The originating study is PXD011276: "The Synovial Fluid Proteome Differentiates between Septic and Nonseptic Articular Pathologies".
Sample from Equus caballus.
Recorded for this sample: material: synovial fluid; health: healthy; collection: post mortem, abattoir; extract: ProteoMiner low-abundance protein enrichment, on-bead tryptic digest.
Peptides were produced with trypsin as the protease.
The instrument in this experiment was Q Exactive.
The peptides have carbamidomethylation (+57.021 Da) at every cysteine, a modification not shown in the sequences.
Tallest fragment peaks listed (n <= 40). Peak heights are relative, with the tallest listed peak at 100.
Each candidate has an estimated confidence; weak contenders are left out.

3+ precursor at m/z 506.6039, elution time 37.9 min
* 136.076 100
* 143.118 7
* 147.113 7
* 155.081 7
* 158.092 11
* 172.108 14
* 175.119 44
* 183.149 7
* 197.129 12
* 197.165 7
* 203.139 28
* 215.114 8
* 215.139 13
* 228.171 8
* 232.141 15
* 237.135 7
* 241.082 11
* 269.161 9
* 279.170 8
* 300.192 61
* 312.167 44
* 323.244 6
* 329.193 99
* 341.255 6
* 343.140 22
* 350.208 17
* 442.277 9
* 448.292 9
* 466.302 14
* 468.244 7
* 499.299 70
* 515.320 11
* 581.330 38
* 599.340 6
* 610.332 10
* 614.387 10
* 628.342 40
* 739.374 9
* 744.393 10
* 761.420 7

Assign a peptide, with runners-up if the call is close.
ELKLDYQEGLPGR (confident, 99%)

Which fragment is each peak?
- 136.08: immonium Y
- 155.08: internal-PG
- 158.09: y1-17
- 175.12: y1
- 215.11: y2-17
- 215.14: a2
- 232.14: y2
- 312.17: y3-17
- 329.19: y3
- 442.28: y4
- 466.30: b4-18
- 499.30: y5
- 581.33: b5-18
- 599.34: b5
- 610.33: y6-18
- 628.34: y6
- 739.37: y7-17
- 744.39: b6-18

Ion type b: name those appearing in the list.
b5.

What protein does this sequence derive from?
Inter-alpha-trypsin inhibitor heavy chain 4 (ITIH4, A0A3Q2H3F6), residues 963 to 975.

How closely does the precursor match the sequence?
With a calculated m/z of 506.6035, the error comes to +0.9 ppm.